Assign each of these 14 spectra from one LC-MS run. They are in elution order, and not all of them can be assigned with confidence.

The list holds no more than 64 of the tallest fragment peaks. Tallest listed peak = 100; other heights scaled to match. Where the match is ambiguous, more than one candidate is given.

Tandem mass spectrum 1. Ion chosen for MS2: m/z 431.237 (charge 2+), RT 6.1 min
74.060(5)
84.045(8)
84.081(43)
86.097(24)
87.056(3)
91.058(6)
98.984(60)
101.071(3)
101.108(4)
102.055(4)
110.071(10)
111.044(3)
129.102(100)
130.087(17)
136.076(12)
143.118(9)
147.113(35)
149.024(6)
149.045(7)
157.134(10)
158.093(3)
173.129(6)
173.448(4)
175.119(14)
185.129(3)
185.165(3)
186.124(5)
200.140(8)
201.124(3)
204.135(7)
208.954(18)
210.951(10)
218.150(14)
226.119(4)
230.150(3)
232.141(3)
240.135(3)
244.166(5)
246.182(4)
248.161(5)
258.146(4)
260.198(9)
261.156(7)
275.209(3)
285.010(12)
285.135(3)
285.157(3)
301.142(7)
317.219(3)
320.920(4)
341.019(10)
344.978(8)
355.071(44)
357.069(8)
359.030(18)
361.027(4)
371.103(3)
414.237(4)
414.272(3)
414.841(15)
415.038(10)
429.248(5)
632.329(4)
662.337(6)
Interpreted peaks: none
Peptide candidates: no reliable match
Precursor neutral mass: 860.459 Da

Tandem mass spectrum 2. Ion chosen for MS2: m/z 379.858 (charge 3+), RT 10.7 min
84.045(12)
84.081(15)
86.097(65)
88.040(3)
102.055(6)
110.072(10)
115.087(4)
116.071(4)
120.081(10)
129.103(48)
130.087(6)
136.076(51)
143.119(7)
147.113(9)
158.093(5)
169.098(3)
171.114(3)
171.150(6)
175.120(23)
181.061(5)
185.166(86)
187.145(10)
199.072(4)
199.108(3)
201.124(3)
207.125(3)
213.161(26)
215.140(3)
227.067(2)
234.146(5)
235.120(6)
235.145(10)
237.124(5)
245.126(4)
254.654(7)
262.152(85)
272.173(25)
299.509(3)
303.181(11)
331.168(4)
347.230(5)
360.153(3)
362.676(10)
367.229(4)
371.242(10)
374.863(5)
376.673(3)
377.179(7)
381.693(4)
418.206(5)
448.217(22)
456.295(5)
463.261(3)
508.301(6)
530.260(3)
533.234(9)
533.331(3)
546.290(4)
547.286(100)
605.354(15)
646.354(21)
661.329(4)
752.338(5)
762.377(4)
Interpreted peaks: none
Peptide candidates: not identified
Precursor neutral mass: 1136.552 Da

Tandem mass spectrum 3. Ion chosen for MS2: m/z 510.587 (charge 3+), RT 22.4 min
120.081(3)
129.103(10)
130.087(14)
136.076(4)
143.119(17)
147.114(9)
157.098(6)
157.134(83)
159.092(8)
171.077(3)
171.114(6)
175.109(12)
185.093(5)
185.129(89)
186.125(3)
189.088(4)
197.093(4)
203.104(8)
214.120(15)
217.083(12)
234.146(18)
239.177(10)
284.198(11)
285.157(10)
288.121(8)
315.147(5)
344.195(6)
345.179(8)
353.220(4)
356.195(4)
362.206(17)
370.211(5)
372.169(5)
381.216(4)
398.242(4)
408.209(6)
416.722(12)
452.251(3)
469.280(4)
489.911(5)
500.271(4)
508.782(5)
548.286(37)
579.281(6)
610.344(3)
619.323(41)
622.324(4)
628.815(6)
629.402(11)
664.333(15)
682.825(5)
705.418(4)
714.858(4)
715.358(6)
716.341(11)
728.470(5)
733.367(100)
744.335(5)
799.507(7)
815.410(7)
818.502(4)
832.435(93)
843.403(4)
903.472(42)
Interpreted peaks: none
Peptide candidates: unidentified
Precursor neutral mass: 1528.739 Da

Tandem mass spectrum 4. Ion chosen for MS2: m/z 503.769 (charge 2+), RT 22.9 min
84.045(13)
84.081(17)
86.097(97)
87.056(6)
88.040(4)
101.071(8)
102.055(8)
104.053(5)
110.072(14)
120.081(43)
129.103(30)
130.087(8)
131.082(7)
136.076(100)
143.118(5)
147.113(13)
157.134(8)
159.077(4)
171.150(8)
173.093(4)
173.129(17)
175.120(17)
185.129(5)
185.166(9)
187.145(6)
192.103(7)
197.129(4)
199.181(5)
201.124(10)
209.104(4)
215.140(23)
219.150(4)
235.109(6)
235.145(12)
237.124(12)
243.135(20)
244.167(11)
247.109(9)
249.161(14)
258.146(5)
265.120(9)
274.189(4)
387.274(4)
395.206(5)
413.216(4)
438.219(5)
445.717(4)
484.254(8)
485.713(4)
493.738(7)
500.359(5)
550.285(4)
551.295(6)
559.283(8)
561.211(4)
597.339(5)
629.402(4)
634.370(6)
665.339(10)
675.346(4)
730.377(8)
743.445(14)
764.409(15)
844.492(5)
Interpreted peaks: immonium Y 136.076 | immonium L/I 86.097 | a2 215.140 | b2 243.135 | y1 175.120 | y7 764.409 | immonium E-H2O 84.045 | y6 665.339 | immonium E 102.055 | y5 551.295 | immonium N 87.056 | y3 395.206
Peptide candidates:
  LEVNGVGYR (confidence 75%)
Precursor neutral mass: 1005.523 Da

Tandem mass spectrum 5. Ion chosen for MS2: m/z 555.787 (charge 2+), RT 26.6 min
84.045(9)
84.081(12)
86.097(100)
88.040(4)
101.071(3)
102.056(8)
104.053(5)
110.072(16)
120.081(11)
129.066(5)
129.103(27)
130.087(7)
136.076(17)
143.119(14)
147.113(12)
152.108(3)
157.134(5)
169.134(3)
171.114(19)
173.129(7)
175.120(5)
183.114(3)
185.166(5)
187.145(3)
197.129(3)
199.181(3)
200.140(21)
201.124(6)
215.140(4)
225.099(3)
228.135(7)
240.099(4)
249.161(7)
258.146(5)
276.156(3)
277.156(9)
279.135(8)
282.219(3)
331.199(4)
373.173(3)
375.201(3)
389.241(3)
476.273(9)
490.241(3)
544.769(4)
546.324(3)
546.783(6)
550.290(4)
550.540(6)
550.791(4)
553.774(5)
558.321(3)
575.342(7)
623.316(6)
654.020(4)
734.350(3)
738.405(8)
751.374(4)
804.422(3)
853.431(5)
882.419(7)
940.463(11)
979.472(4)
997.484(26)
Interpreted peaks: none
Peptide candidates: none found
Precursor neutral mass: 1109.559 Da

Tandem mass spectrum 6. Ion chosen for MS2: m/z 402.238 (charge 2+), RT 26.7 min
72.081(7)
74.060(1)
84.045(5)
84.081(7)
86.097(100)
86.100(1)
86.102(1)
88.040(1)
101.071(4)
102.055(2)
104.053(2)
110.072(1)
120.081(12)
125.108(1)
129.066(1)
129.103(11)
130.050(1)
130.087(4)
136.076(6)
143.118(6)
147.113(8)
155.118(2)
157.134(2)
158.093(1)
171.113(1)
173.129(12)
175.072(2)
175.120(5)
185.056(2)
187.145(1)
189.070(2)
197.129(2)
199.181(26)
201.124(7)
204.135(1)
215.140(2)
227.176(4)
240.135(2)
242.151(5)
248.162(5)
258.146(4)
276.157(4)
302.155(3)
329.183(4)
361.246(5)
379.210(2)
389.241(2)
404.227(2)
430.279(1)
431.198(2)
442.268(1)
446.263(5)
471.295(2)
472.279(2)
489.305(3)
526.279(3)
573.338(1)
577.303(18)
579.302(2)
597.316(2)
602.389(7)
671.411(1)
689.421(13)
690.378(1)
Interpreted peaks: immonium L/I 86.097 | a2 199.181 | y5 577.303 | y1-H2O 129.103 | y1 147.113 | immonium K-NH3 84.081 | int GL-CO 143.118 | y4 446.263 | immonium E-H2O 84.045 | y2-H2O 258.146 | b2 227.176 | y1-NH3 130.087 | y2 276.157 | int IMG 302.155 | int MGLE 431.198 | int MG 189.070 | y3 389.241 | immonium E 102.055 | immonium M 104.053 | int GL 171.113
Peptide candidates:
  LIMGLEK (confidence 95%)
Precursor neutral mass: 802.461 Da

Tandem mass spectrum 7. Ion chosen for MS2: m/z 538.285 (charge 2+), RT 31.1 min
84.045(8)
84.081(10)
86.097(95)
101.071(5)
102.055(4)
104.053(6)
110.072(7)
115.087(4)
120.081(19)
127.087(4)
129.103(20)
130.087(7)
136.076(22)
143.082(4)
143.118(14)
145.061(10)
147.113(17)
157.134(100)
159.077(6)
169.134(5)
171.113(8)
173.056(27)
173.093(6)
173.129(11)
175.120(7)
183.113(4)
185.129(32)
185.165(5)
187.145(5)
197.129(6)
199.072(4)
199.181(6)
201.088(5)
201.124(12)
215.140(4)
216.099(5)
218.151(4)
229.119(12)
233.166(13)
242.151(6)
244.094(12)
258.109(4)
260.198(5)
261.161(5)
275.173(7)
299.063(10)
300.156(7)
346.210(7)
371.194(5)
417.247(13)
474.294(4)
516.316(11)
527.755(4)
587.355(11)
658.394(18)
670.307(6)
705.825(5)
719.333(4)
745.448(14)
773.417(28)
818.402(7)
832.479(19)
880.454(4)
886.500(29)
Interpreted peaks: none
Peptide candidates: no confident match
Precursor neutral mass: 1074.555 Da

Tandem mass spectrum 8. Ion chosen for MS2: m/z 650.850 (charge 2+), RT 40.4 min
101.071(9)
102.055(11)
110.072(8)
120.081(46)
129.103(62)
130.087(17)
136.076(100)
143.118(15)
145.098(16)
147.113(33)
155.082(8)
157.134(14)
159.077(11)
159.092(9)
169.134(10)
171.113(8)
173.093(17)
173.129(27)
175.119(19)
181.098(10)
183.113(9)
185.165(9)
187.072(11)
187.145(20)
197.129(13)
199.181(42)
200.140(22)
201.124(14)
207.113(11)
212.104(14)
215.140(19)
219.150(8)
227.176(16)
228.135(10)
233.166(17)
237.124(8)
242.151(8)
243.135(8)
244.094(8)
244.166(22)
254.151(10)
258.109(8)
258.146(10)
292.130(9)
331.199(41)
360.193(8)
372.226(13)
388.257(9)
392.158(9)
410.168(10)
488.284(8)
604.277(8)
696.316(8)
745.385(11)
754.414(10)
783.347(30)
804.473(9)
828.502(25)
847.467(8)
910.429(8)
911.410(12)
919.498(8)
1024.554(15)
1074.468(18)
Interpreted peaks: y1-H2O 129.103 | y1 147.113 | b8-NH3 783.347 | y7 828.502 | y1-NH3 130.087 | b2 173.093 | a2 145.098 | b3-H2O 212.104 | immonium E 102.055 | y2-NH3 258.146 | y3 388.257 | immonium Q 101.071 | b2-H2O 155.082
Peptide candidates:
  ATGENPVMLLQK (confidence 80%)
Precursor neutral mass: 1299.685 Da

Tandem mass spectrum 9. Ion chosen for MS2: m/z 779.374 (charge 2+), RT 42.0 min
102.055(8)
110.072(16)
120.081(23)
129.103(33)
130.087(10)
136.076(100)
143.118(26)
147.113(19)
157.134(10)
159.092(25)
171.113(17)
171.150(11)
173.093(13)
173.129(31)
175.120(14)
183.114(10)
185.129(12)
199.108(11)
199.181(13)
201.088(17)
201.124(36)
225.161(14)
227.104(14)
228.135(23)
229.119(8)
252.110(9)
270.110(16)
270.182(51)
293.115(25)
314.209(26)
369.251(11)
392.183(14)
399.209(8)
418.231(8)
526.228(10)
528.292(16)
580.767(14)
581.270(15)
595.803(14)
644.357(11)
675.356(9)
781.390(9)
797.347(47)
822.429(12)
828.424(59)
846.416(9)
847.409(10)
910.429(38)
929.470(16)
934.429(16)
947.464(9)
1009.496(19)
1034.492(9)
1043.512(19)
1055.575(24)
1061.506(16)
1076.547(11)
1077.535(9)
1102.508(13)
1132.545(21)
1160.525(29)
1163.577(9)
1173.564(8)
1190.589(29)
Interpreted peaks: none
Peptide candidates: no reliable match
Precursor neutral mass: 1556.733 Da
Seems to contain ions of: HNITDSEIVYPESFEADTHK/3 at m/z 778.03, with y1 147.113 | b2 252.110 | b5 581.270 | b7 797.347 | b8 910.429 | y8 934.429 | b9 1009.496 | y10 1160.525

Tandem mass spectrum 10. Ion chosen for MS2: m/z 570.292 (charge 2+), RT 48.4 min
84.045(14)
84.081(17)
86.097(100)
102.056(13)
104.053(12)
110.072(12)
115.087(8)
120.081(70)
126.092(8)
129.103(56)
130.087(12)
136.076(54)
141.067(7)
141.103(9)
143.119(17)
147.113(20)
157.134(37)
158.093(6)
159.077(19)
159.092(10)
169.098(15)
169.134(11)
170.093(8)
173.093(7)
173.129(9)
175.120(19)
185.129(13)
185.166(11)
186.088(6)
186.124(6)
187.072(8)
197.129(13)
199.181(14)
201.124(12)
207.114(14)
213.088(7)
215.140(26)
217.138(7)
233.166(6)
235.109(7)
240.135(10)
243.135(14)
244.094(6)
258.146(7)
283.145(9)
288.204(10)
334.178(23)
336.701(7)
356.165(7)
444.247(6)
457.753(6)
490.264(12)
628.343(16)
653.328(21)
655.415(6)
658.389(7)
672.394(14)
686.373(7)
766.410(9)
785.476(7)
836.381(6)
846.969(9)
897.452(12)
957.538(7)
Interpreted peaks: immonium L/I 86.097 | immonium Y 136.076 | a2 215.140 | y5 653.328 | y1 175.120 | b2 243.135 | immonium E-H2O 84.045 | a1 102.056 | y7 897.452 | y4 490.264 | immonium M 104.053 | y6 766.410 | b3-H2O 356.165 | y1-NH3 158.093
Peptide candidates:
  EIMLYSLDR (confidence 85%)
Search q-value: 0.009
Precursor neutral mass: 1138.569 Da

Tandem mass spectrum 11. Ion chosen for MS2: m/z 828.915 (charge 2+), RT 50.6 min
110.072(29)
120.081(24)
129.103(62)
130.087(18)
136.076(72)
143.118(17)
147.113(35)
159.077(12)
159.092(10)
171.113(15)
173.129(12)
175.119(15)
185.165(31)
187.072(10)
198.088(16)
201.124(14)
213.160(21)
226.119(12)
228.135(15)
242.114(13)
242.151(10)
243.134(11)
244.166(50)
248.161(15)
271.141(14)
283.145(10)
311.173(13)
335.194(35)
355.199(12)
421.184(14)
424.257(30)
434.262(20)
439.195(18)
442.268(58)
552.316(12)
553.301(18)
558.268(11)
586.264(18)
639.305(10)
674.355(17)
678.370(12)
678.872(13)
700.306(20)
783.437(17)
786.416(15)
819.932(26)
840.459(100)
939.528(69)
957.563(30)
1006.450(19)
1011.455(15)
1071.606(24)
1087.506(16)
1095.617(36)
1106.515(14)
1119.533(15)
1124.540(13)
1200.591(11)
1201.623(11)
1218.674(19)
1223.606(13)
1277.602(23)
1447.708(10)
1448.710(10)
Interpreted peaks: none
Peptide candidates: unknown
Precursor neutral mass: 1655.815 Da
Seems to contain ions of: EATHFNPVDLVVSTK/2 at m/z 828.93, with y1 147.113 | y2 248.161 | y3 335.194 | y4 434.262 | b4 439.195 | b5 586.264 | b6 700.306 | y9 957.563 | b9 1011.455 | y10 1071.606 | b10 1124.540 | y11 1218.674 | b11 1223.606

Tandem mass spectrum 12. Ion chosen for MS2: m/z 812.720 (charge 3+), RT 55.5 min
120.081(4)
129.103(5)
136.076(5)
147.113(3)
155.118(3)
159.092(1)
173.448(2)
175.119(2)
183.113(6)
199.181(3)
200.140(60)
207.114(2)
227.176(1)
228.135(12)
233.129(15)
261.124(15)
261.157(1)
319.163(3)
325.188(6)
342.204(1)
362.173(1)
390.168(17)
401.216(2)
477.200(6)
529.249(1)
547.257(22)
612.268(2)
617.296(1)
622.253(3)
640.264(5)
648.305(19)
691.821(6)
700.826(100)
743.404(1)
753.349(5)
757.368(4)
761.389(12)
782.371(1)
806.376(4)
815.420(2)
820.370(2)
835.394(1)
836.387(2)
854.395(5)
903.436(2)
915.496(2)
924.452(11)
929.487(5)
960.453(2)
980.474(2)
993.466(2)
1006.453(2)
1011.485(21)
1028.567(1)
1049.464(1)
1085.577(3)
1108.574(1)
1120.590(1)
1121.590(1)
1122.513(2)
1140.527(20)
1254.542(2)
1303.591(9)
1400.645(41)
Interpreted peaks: none
Peptide candidates: no confident match
Precursor neutral mass: 2435.138 Da

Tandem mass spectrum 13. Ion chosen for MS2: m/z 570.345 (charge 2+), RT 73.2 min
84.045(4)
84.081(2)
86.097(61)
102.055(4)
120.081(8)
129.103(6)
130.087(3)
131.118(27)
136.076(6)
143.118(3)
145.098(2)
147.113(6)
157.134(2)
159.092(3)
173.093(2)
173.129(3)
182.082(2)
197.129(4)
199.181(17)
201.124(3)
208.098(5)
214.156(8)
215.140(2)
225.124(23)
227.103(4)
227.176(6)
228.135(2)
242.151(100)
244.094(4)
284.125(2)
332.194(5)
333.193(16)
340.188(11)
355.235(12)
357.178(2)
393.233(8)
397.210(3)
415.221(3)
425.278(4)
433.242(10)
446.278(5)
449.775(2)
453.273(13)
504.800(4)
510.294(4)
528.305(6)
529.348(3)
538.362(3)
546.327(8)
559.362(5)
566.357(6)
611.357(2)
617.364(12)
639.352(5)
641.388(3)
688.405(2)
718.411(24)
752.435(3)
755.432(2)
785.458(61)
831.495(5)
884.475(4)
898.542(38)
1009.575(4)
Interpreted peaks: b2 242.151 | immonium L/I 86.097 | y6 785.458 | y7 898.542 | b2-NH3 225.124 | int LI-CO 199.181 | y2 333.193 | int LPEL 453.273 | b3 355.235 | int LPE 340.188 | y6^2+ 393.233 | a2 214.156 | int LI 227.176 | y1 147.113 | y1-H2O 129.103 | y3 446.278 | y4 559.362 | int PELIW 639.352 | immonium E 102.055 | y8-NH3 1009.575 | y8-H2O^2+ 504.800 | immonium E-H2O 84.045 | int PE 227.103 | immonium W 159.092 | y1-NH3 130.087 | y7^2+ 449.775 | y5 688.405 | immonium K-NH3 84.081
Peptide candidates:
  LQLPELIWK (confidence 98%)
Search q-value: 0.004
Precursor neutral mass: 1138.675 Da

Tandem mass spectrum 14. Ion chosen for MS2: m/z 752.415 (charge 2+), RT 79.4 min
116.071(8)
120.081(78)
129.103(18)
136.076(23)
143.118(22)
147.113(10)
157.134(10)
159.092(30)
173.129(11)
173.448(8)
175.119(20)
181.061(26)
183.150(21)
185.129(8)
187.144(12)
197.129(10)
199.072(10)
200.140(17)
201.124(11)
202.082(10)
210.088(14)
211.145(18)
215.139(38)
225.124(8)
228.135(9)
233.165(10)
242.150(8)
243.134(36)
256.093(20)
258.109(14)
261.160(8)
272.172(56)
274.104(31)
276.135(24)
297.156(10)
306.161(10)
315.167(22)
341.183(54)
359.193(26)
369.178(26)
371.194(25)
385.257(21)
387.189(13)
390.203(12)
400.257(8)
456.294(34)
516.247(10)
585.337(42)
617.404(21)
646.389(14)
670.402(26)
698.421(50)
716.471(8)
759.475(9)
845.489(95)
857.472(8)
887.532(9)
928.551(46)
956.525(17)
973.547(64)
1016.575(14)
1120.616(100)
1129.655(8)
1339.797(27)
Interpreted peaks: immonium F 120.081 | y8 928.551 | a2 215.139 | b2 243.134 | immonium W 159.092 | y5 617.404 | y1-H2O 129.103 | b3 390.203 | y1 147.113 | y6 716.471 | b2-H2O 225.124
Peptide candidates:
  EIFWPDVPLFLK (confidence 90%)
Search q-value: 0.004
Precursor neutral mass: 1502.815 Da

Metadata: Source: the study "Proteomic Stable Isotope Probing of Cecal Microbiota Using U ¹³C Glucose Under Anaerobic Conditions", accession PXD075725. Proteomic stable isotope probing was used to identify active members of mouse cecal microbiota that assimilate carbon from glucose. Cecal microbiota were incubated anaerobically in deoxygenated M9 medium with 100% U-13C glucose, and proteins were analysed by metaproteomics to measure 13C incorporation. Sample conditions: organism: mouse cecal microbiota; treatment: 100% U-13C glucose labelling; medium: deoxygenated M9 medium with 0.3 g/L sodium thioglycolate; setting: anaerobic incubation. Proteolysis was carried out with trypsin. Tandem mass spectra were obtained on Orbitrap Fusion Lumos by means of HCD fragmentation.